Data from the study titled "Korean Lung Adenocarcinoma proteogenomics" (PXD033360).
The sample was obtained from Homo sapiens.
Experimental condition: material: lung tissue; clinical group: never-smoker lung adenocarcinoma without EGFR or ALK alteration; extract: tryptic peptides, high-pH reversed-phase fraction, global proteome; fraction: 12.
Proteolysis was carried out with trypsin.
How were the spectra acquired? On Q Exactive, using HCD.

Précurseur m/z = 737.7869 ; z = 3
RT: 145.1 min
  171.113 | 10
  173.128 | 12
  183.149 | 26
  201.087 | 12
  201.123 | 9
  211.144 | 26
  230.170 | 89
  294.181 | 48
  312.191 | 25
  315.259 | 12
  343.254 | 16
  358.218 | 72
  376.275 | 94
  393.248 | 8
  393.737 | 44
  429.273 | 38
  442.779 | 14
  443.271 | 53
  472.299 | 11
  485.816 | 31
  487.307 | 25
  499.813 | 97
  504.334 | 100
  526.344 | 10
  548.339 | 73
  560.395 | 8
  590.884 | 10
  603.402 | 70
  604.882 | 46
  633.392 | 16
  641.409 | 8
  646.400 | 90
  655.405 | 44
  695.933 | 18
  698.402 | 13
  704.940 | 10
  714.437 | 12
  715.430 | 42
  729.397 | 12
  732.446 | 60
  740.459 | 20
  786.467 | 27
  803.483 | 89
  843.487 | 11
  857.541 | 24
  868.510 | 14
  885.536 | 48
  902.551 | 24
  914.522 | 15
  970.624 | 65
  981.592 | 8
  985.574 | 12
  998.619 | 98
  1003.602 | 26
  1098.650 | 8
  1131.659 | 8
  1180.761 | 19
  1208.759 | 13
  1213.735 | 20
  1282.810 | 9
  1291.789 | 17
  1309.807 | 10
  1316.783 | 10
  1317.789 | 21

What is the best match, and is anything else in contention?
(+229.16)-LRTDAVLPLTVAEVQK(+229.16) (prob. 99%)

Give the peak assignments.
{"y1": 376.275, "y2": 504.334, "y3": 603.402, "y4": 732.446, "y5": 803.483, "y6": 902.551, "y7": 1003.602, "y9": 1213.735, "b1": 343.254, "b4": 715.430, "b4^2": 358.218, "b5": 786.467, "b5^2": 393.737, "b6": 885.536, "b6^2": 443.271, "b7": 998.619, "b7^2": 499.813, "b8^2": 548.339, "b9": 1208.759, "b9^2": 604.882, "b10": 1309.807, "b10^2": 655.405, "b11^2": 704.940, "b12^2": 740.459, "y2-NH3": 487.307, "y4-H2O": 714.437, "y6-H2O^2": 442.779, "b4-NH3": 698.402, "b6-NH3": 868.510, "b7-NH3": 981.592, "b10-H2O": 1291.789, "b10-H2O^2": 646.400, "b11-H2O^2": 695.933, "a1": 315.259, "a6": 857.541, "a7": 970.624, "a9": 1180.761, "internal AV": 171.113, "internal TV-CO": 173.128, "internal LP-CO": 183.149, "internal AE": 201.087, "internal TV": 201.123, "internal LP": 211.144, "internal PLT-H2O": 294.181, "internal PLT": 312.191, "cleaved tag": 230.170}

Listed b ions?
b1, b4, b5, b6, b7, b8, b9, b10, b11 and b12.